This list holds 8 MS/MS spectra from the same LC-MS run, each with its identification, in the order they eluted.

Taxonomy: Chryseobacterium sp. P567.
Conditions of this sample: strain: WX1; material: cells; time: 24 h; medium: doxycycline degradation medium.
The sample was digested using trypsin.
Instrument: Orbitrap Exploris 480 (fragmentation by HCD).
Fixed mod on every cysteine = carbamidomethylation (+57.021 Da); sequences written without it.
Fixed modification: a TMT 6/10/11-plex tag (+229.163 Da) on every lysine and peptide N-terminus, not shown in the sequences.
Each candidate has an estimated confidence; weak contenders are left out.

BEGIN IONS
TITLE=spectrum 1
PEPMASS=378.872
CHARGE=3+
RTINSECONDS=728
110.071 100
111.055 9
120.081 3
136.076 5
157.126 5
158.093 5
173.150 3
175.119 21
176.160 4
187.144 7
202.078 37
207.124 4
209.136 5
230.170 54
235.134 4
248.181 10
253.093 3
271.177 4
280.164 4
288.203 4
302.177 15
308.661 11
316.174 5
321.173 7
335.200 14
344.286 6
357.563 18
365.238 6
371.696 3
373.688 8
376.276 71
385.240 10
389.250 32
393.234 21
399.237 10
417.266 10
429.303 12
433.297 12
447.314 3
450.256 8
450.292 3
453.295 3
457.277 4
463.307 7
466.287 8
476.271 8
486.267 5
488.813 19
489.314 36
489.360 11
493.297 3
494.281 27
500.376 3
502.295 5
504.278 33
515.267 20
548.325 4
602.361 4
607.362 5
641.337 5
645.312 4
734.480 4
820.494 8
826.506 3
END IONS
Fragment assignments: y1 175.119 | y2 288.203 | y3 389.250 | y4 504.278 | y5 641.337 | y5(2+) 321.173 | y6(2+) 371.696 | b1 393.234 | b2 494.281 | b3(2+) 316.174 | b4(2+) 373.688 | y1-NH3 158.093 | y2-NH3 271.177 | y4-H2O 486.267 | b2-H2O 476.271 | a1 365.238 | a2 466.287 | imm(H) 110.071 | imm(Y) 136.076 | intact tag 230.170
Likeliest peptide: YTHDTIR (probable)

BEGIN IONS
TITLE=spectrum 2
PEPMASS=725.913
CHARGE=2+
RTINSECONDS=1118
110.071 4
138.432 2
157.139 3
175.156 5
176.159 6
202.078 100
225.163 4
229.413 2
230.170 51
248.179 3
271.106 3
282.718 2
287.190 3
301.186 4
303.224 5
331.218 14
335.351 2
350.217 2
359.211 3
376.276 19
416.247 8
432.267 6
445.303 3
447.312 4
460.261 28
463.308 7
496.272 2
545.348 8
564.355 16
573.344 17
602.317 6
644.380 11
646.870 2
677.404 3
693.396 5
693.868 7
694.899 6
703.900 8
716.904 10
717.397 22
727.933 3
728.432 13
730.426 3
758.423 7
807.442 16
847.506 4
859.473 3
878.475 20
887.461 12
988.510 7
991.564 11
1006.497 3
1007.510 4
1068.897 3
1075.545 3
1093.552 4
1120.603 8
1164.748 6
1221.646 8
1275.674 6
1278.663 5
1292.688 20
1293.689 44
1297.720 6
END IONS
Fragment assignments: y1 376.276 | y2 463.308 | y3 564.355 | y4 693.396 | y5 807.442 | y6 878.475 | y7 991.564 | y8 1120.603 | b1 331.218 | b2 460.261 | b3 573.344 | b4 644.380 | b5 758.423 | b6 887.461 | b7 988.510 | b8 1075.545 | a1 303.224 | a2 432.267 | a3 545.348 | a5 730.426 | a6 859.473 | precursor-H2O(2+) 716.904 | precursor-NH3(2+) 717.397 | intact tag 230.170
Likeliest peptide: TEIANETSK (secure)

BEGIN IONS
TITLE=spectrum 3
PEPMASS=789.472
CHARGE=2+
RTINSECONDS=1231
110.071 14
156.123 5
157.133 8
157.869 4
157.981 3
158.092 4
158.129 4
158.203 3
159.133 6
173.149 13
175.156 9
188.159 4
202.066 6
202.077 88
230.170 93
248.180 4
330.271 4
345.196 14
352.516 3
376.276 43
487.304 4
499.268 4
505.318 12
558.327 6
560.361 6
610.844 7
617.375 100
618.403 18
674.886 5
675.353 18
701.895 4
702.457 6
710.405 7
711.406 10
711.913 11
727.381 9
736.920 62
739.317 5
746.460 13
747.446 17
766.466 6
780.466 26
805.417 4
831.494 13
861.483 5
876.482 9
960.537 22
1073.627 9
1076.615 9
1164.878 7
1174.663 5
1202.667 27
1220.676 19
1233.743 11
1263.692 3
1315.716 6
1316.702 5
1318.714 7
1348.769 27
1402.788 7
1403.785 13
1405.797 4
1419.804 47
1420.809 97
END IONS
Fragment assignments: y1 376.276 | y2 505.318 | y3 618.403 | y4 747.446 | y5 876.482 | y6 1233.743 | y6(2+) 617.375 | b1 345.196 | b2 702.457 | b3 831.494 | b4 960.537 | b5 1073.627 | b6 1202.667 | y2-H2O 487.304 | precursor-H2O(2+) 780.466 | intact tag 230.170
Likeliest peptide: DKEELEK (secure)

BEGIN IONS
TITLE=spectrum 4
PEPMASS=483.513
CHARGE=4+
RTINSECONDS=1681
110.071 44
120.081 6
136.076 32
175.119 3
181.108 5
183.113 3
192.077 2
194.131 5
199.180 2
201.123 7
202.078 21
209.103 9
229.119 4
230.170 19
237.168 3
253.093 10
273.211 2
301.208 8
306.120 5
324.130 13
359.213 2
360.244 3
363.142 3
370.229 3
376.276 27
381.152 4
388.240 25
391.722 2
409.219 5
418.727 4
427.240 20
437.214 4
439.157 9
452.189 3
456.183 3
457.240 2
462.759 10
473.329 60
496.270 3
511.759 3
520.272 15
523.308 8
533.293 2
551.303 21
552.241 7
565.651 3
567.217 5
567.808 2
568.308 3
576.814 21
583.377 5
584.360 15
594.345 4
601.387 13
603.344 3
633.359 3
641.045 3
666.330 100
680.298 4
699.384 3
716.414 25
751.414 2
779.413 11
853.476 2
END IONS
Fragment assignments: y1 376.276 | y2 473.329 | y2(2+) 237.168 | y3 601.387 | y4 716.414 | y5 853.476 | y5(2+) 427.240 | y6(2+) 462.759 | y7(2+) 520.272 | y8(2+) 576.814 | y9(2+) 633.359 | b1 301.208 | b2 388.240 | b3 551.303 | b4 666.330 | b5 779.413 | y3-H2O 583.377 | y3-NH3 584.360 | y4-NH3 699.384 | y5-NH3(2+) 418.727 | y7-NH3(2+) 511.759 | y8-H2O(2+) 567.808 | b2-H2O 370.229 | b3-H2O 533.293 | a1 273.211 | a2 360.244 | a3 523.308 | a5 751.414 | internal-AH-CO 181.108 | internal-DI-CO 201.123 | internal-AH 209.103 | internal-DI 229.119 | internal-HD 253.093 | internal-DAH 324.130 | internal-HDQ 381.152 | internal-LDAH 437.214 | internal-DAHD 439.157 | internal-AHDQ 452.189 | imm(H) 110.071 | imm(Y) 136.076 | intact tag 230.170 | y8-H2O(2+) iso1 568.308
Likeliest peptide: ASYDILDAHDQPK (secure)

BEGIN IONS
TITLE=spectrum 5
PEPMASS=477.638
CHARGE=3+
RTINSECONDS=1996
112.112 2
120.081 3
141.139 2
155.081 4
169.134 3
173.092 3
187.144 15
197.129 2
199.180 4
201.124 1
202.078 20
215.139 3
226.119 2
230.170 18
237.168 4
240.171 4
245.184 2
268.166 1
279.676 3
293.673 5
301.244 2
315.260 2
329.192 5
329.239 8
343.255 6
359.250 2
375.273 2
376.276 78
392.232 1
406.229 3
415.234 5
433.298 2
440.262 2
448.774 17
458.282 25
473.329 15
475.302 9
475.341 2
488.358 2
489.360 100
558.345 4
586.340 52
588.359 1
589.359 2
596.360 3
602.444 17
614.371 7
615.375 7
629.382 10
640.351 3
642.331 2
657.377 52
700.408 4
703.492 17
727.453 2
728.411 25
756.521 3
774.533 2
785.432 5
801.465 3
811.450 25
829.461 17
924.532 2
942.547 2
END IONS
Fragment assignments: y1 376.276 | y2 489.360 | y2(2+) 245.184 | y3 602.444 | y4 703.492 | y5 774.533 | b1 343.255 | b2 458.282 | b3 586.340 | b4 657.377 | b5 728.411 | b6 829.461 | b7 942.547 | y1-NH3 359.250 | y5-H2O 756.521 | b4-NH3 640.351 | b6-H2O 811.450 | b7-H2O 924.532 | a1 315.260 | a3 558.345 | a4 629.382 | a6 801.465 | internal-AT-H2O 155.081 | internal-AT 173.092 | internal-TI-CO 187.144 | internal-TI-H2O 197.129 | internal-TI 215.139 | intact tag 230.170
Likeliest peptide: LDQAATIIK (secure)

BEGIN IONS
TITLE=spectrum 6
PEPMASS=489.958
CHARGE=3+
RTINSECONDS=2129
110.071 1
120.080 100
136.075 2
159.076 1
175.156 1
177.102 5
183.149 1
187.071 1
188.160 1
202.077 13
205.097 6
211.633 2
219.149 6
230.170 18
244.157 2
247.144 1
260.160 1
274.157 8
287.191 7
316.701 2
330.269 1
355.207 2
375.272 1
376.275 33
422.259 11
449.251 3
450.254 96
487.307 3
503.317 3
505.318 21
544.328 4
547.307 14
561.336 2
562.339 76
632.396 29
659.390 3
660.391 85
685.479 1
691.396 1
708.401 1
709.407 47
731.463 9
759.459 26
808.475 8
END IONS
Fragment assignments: y1 376.275 | y2 505.318 | y3 562.339 | y4 709.407 | y4(2+) 355.207 | y5 808.475 | b1 287.191 | b2 450.254 | b3 547.307 | b4 660.391 | b5 759.459 | y2-H2O 487.307 | y2-H2O(2+) 244.157 | y3-H2O 544.328 | y4-H2O 691.396 | a2 422.259 | a4 632.396 | a5 731.463 | internal-GE-CO 159.076 | internal-FG-CO 177.102 | internal-GE 187.071 | internal-FG 205.097 | internal-VF-CO 219.149 | internal-VF 247.144 | imm(F) 120.080 | imm(Y) 136.075 | intact tag 230.170
Likeliest peptide: GYPIVFGEK (secure)

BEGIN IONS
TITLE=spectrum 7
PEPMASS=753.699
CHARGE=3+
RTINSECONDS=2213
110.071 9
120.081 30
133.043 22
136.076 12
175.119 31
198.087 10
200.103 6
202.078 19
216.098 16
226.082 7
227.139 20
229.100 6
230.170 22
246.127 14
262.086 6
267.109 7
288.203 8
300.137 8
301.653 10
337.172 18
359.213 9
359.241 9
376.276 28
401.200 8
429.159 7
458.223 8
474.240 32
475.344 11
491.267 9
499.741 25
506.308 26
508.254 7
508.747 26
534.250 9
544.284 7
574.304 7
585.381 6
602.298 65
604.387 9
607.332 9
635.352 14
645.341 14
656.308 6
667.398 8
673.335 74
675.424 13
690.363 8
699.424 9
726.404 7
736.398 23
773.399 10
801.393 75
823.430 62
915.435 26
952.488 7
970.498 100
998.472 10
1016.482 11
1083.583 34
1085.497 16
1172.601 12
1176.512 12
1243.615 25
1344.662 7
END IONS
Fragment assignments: y1 175.119 | y2 288.203 | y3 359.241 | y4 506.308 | y5 635.352 | y6 736.398 | y7 823.430 | y8 970.498 | y9 1083.583 | y10 1243.615 | y11 1344.662 | b1 359.213 | b2 474.240 | b3 602.298 | b4 673.335 | b5 801.393 | b6 915.435 | b7 1016.482 | b8 1176.512 | y8-H2O 952.488 | b4-NH3 656.308 | b7-H2O 998.472 | a3 574.304 | a4 645.341 | a5 773.399 | internal-NT-H2O 198.087 | internal-QA 200.103 | internal-NT 216.098 | internal-TC 262.086 | imm(F) 120.081 | imm(C(cam)) 133.043 | intact tag 230.170
Likeliest peptide: EDQAQNTCIFSTEFALR (secure)

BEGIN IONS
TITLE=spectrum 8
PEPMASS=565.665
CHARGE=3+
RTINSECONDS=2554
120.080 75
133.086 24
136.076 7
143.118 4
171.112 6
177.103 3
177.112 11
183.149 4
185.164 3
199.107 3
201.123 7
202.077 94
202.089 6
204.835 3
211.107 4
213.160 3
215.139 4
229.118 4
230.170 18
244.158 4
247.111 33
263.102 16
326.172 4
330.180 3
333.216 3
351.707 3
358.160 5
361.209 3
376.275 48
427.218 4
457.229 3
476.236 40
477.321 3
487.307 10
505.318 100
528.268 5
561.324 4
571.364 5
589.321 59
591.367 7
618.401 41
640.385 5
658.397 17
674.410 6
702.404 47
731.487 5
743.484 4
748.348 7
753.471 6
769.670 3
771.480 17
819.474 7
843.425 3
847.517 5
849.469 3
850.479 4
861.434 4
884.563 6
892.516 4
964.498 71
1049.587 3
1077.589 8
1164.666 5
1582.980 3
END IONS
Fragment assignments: y1 376.275 | y2 505.318 | y3 618.401 | y4 731.487 | b1 361.209 | b2 476.236 | b3 589.321 | b4 702.404 | b5 849.469 | b6 964.498 | b7 1077.589 | y2-H2O 487.307 | y2-H2O(2+) 244.158 | a1 333.216 | a3 561.324 | a4 674.410 | a7 1049.587 | internal-DI-CO 201.123 | internal-DI 229.118 | internal-FD 263.102 | imm(F) 120.080 | intact tag 230.170
Likeliest peptide: MDIIFDLIEK (secure)